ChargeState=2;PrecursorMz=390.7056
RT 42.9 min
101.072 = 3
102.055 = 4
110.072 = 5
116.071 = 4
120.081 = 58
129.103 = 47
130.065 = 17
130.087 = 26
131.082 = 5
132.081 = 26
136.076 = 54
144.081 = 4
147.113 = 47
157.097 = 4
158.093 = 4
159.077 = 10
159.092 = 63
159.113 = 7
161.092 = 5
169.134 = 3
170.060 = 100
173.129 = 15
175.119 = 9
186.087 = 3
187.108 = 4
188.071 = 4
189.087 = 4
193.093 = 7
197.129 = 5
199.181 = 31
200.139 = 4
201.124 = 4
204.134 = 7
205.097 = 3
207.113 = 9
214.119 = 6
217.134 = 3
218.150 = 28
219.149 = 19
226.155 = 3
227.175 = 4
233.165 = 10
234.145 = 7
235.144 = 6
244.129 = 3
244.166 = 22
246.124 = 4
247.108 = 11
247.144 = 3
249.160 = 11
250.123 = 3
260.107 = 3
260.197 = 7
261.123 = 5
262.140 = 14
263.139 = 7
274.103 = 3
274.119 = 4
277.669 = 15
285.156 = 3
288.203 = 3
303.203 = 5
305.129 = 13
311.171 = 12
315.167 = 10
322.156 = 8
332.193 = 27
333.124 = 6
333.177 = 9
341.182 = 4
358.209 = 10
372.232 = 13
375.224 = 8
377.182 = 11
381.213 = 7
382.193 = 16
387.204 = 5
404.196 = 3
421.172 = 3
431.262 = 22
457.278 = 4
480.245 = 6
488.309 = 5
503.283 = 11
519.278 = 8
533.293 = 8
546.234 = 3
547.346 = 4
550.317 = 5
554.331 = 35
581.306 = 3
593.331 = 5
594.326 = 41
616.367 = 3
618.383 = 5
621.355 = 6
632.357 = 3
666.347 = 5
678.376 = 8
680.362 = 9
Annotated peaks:
129.103 → y1-H2O
130.087 → y1-NH3
136.076 → immonium Y
147.113 → y1
159.092 → immonium W
200.139 → y2-H2O
201.124 → y2-NH3
218.150 → y2
285.156 → int. VNA
315.167 → y3-NH3
322.156 → a2
332.193 → y3
377.182 → int. YVN
382.193 → precursor-NH3²⁺
431.262 → y4
546.234 → b4-NH3
594.326 → y5
Peptide candidates:
#1 WYVNAK (0.99)
Mods: none | Precursor error: +0.0 ppm | Explained intensity: 35% | Neutral mass: 779.397 Da | Residues the ladder does not order: none

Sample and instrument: Species: Homo sapiens. Recorded for this sample: material: saliva; clinical group: healthy; fraction: 1. Proteolysis was carried out with trypsin. Fragmentation used: HCD.